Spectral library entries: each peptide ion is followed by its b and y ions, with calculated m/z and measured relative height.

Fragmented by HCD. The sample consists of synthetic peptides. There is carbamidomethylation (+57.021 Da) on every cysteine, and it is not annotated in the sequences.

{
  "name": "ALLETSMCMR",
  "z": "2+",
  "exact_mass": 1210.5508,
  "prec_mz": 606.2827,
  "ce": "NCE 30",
  "MZ": [175.119,185.128,298.213,306.159,342.635,393.159,427.255,466.190,514.222,597.231,684.263,785.310,914.353,1027.437],
  "rel": [100,599,130,40,10,20,40,110,20,150,420,999,739,519],
  "label": ["y1","b2","b3","y2","y5^2","y6^2","b4","y3","y8^2","y4","y5","y6","y7","y8"]
}

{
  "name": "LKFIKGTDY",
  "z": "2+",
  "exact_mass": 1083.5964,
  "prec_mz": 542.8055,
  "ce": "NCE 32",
  "MZ": [182.081,242.186,297.108,344.231,389.255,394.755,452.269,455.177,502.339,583.272,630.434,696.356,788.503,843.425],
  "rel": [579,340,210,20,160,40,260,30,150,879,100,370,40,999],
  "label": ["y1","b2","y2","b6^2","b3","b7^2","b8^2","y4","b4","y5","b5","y6","b7","y7"]
}

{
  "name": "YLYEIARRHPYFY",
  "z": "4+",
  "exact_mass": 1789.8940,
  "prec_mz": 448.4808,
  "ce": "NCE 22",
  "MZ": [182.081,277.155,329.150,401.552,433.903,488.258,505.589,533.296,537.281,543.284,601.825,611.828,650.352,676.349,731.883,757.881],
  "rel": [821,433,166,33,55,810,544,33,522,300,133,122,144,189,999,111],
  "label": ["y1","b2","y2","b9^3","b10^3","b11^3","y11^3","b8^2","b12^3","y12^3","b9^2","y9^2","b10^2","y10^2","b11^2","y11^2"]
}

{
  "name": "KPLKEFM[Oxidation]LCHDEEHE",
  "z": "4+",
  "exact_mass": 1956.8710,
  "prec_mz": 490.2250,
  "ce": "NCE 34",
  "MZ": [148.060,226.155,285.119,339.239,398.149,414.162,454.841,478.164,534.706,540.554,543.205,578.248,610.599,658.231,681.758,708.344,746.279,795.290,810.327,866.869,955.321,1068.405],
  "rel": [999,57,453,94,113,151,19,113,132,113,151,75,867,264,151,19,170,132,321,113,94,38],
  "label": ["y1","b2","y2","b3","y6^2","y3","y10^3","y7^2","y8^2","y12^3","y4","y13^3","y14^3","y5","y10^2","b11^2","y11^2","y6","y12^2","y13^2","y7","y8"]
}

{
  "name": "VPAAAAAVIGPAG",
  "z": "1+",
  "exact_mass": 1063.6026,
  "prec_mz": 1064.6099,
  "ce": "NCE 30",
  "MZ": [197.128,244.129,268.166,301.151,339.203,410.240,414.235,481.277,513.303,552.314,651.382,764.466,821.488],
  "rel": [20,70,30,60,90,110,40,230,20,999,470,80,40],
  "label": ["b2","y3","b3","y4","b4","b5","y5","b6","y6","b7","b8","b9","b10"]
}

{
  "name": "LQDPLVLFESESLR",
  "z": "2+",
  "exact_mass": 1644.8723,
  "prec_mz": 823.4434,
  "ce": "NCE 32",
  "MZ": [175.119,242.150,288.203,357.177,375.235,454.230,504.278,567.314,591.310,645.359,666.382,720.352,779.466,867.421,980.505,1079.573,1192.657,1289.710,1404.737],
  "rel": [80,360,20,360,90,60,40,70,210,120,150,220,40,619,999,420,110,829,549],
  "label": ["y1","b2","y2","b3","y3","b4","y4","b5","y5","y11^2","b6","y6","b7","y7","y8","y9","y10","y11","y12"]
}

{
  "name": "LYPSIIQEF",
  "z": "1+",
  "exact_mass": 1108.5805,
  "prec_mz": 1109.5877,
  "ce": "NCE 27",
  "MZ": [166.086,277.155,295.129,374.207,423.187,461.239,536.271,574.324,649.356,687.408,736.388,815.466,833.440,944.509,996.504],
  "rel": [70,100,20,20,140,90,110,250,50,260,10,150,999,140,60],
  "label": ["y1","b2","y2","b3","y3","b4","y4","b5","y5","b6","y6","b7","y7","b8","y8"]
}